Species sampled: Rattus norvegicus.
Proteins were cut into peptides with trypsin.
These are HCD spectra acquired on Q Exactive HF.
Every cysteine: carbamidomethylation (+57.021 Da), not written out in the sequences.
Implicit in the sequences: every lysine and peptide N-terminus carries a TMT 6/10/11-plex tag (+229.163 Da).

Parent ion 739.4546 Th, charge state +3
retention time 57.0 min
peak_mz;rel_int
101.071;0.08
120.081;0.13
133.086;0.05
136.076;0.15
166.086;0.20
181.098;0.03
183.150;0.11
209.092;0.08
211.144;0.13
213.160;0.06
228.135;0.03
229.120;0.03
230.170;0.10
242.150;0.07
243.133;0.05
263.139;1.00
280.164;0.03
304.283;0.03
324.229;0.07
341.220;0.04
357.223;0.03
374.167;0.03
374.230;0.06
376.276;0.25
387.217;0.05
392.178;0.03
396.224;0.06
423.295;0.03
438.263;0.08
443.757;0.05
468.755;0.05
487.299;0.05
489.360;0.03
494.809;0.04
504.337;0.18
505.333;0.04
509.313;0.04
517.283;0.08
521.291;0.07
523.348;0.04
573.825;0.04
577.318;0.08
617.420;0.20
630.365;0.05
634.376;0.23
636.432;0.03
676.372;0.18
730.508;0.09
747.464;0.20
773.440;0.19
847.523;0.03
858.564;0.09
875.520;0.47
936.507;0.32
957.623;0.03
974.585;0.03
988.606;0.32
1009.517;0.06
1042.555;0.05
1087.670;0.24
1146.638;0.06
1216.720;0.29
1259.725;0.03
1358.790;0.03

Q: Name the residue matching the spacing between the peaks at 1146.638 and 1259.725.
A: The gap equals 113.087 and corresponds to leucine or isoleucine (L/I), which has a residue mass of 113.084.

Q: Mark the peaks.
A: 376.276 y1; 504.337 y2; 617.420 y3; 730.508 y4; 858.564 y5; 957.623 y6; 577.318 b3; 773.440 b5; 936.507 b6; 1146.638 b8; 1259.725 b9; 1358.790 b10; 847.523 y13-NH3 2+; 324.229 internal PIL; 341.220 internal LVQ; 423.295 internal PILV; 101.071 Imm-Q; 120.081 Imm-F; 136.076 Imm-Y; 230.170 intact tag

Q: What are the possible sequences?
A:
1. EFAPVYPILVQLLQK (firm)

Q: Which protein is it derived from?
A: Conserved oligomeric Golgi complex subunit 5 (rCG_61786, A6HB54), residues 734 to 748.

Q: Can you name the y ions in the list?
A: y1, y2, y3, y4, y5 and y6.

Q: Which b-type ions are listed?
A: b3, b5, b6, b8, b9 and b10.